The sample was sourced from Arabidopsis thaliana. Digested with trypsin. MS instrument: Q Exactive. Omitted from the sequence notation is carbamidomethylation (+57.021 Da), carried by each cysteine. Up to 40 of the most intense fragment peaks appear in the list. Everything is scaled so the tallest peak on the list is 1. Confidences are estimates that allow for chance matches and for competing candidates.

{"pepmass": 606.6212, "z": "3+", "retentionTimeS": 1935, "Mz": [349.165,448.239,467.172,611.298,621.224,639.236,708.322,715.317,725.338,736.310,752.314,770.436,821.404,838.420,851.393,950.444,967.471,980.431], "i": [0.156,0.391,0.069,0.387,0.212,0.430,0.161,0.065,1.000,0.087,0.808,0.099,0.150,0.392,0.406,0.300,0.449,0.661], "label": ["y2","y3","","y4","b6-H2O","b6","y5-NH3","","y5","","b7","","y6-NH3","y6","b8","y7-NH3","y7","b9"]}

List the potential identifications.
EAHEGDLVELNYVCR(me)
Probability correct: 90%
Runners-up: -

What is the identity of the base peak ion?
At m/z 725.338: y5, corresponding to the last 5 residues (NYVCR), charge 1+.

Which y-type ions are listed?
y2, y3, y4, y5, y6 and y7.

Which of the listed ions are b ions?
b6, b7, b8 and b9.

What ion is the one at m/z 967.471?
At m/z 967.471: y7, corresponding to the last 7 residues (ELNYVCR), charge 1+.